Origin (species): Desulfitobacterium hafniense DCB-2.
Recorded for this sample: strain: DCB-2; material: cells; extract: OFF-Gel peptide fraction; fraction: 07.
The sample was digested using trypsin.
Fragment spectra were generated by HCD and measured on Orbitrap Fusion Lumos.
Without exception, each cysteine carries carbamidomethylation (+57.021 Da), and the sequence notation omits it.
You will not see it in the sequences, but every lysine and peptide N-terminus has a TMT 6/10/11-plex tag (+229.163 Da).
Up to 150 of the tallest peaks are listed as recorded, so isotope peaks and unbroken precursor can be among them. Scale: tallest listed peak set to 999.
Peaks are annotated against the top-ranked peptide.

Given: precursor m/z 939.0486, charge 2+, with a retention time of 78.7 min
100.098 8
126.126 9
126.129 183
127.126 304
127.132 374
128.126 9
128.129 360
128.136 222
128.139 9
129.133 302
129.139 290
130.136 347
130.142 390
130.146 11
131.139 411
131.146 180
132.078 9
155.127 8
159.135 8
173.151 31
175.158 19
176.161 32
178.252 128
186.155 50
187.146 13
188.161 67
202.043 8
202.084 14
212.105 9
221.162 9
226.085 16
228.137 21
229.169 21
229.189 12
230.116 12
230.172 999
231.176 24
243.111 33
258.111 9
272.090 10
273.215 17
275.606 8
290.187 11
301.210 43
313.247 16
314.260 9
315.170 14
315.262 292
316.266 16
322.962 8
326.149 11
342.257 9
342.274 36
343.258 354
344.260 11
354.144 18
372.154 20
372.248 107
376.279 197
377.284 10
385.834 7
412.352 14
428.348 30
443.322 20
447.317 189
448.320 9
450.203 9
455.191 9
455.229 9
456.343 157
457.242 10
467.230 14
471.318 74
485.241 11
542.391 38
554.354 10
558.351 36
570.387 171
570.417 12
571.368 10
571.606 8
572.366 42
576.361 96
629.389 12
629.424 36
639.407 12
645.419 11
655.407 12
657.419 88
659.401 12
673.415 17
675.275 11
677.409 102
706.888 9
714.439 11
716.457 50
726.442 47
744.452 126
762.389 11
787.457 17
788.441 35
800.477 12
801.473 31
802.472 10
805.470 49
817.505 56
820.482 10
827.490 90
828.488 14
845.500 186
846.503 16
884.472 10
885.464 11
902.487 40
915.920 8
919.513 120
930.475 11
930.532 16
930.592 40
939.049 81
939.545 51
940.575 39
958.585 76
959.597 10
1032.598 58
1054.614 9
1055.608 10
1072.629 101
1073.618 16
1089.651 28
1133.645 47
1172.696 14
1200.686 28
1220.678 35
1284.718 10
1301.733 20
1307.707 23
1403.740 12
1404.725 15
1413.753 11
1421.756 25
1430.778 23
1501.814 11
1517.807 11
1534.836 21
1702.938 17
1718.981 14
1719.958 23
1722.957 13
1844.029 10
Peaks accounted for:
y1: 376.279
y2: 447.317
y3: 576.361
y4: 677.409
y5: 805.470
y6: 919.513
y7: 1032.598
y8: 1133.645
y9: 1220.678
y10: 1307.707
y11: 1421.756
y12: 1534.836
b1: 343.258
b2: 456.343
b3: 570.387
b4: 657.419
b5: 744.452
b6: 845.500
b7: 958.585
b8: 1072.629
b9: 1200.686
b10: 1301.733
b11: 1430.778
b12: 1501.814
y3-H2O: 558.351
y4-H2O: 659.401
y5-H2O: 787.457
y5-NH3: 788.441
y6-NH3: 902.487
y11-H2O: 1403.740
y11-NH3: 1404.725
y12-NH3: 1517.807
b4-H2O: 639.407
b5-H2O: 726.442
b6-H2O: 827.490
b8-H2O: 1054.614
b8-NH3: 1055.608
b10-NH3: 1284.718
b11-NH3: 1413.753
a1: 315.262
a2: 428.348
a3: 542.391
a4: 629.424
a5: 716.457
a6: 817.505
a7: 930.592
a9: 1172.696
parent-NH3^2+: 930.532
parent^2+: 939.049
internal NS: 202.084
internal QT-H2O: 212.105
internal LN: 228.137
internal QT: 230.116
internal NQ: 243.111
internal LNS: 315.170
internal TINQ: 457.242
tag ion: 230.172
reporter ion: 126.126
reporter ion: 126.129
reporter ion: 127.126
reporter ion: 127.132
reporter ion: 128.126
reporter ion: 128.129
reporter ion: 128.136
reporter ion: 128.139
reporter ion: 129.133
reporter ion: 129.139
reporter ion: 130.136
reporter ion: 130.142
reporter ion: 130.146
reporter ion: 131.139
reporter ion: 131.146
tag ion M+1: 231.176
a1 M+1: 316.266
b1 M+1: 344.260
y1 M+1: 377.284
y2 M+1: 448.320
b6-H2O M+1: 828.488
b6 M+1: 846.503
parent^2+ M+1: 939.545
Candidates, best first:
1) ILNSSTINQTEAK	high
PTMs: only the fixed ones; Molecular formula: C75[13C]8H143N19[15N]2O27; Calculated monoisotopic mass: 1876.0671 Da; Mass error: +8.3 ppm; Explained intensity: 85%; Bond coverage: 12 of 12; Taxon: Desulfitobacterium hafniense; Stretches of unproven order: none